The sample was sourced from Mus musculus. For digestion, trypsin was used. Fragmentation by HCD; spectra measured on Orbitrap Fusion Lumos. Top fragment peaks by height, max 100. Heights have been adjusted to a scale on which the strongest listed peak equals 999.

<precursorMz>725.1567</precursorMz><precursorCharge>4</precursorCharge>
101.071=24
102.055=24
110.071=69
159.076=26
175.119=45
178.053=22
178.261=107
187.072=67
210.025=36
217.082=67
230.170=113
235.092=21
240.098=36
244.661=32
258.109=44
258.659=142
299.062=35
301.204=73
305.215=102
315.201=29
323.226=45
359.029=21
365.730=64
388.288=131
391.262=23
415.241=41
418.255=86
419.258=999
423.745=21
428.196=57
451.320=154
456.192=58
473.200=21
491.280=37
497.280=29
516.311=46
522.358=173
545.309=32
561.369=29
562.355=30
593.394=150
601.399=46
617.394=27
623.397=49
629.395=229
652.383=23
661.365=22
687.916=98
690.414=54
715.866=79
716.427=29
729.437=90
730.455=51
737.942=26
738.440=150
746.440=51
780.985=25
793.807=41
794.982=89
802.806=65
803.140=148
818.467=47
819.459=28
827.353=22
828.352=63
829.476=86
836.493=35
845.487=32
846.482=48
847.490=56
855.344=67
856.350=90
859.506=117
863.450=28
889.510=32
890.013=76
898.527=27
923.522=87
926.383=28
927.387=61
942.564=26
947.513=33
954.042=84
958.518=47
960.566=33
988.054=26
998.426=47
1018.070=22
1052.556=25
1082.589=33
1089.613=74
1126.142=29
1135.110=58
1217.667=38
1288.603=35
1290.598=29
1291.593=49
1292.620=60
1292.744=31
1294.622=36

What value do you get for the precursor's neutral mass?
From (m/z − 1.00728) × 4 we get 2896.598 Da.

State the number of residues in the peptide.
Residue count: 18.

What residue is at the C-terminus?
Serine [S].

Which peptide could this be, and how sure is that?
(tmtpro)-NPLPSK(tmtpro)ETIEQEK(tmtpro)QAGES
How sure: 99%

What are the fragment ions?
101.071	imm(Q)
102.055	imm(E)
217.082	y(2)-H2O
235.092	y(2)
240.098	int AGE-H2O
258.109	int AGE
305.215	whole tag
391.262	a(1)
419.258	b(1)
473.200	y(5)-H2O
516.311	b(2)
601.399	a(3)
617.394	int PSK(tmtpro)
623.397	b(6)(2+)
629.395	b(3)
687.916	b(7)(2+)
690.414	int QEK(tmtpro)
729.437	b(8)-H2O(2+)
738.440	b(8)(2+)
746.440	int PSK(tmtpro)E
794.982	b(9)(2+)
803.140	b(13)(3+)
818.467	int QEK(tmtpro)Q
819.459	int EQEK(tmtpro)
847.490	int PSK(tmtpro)ET
859.506	b(10)(2+)
960.566	int PSK(tmtpro)ETI
988.054	b(12)(2+)
1052.556	y(7)
1135.110	y(15)(2+)
1292.620	y(9)-NH3

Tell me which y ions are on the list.
y2, y7 and y15.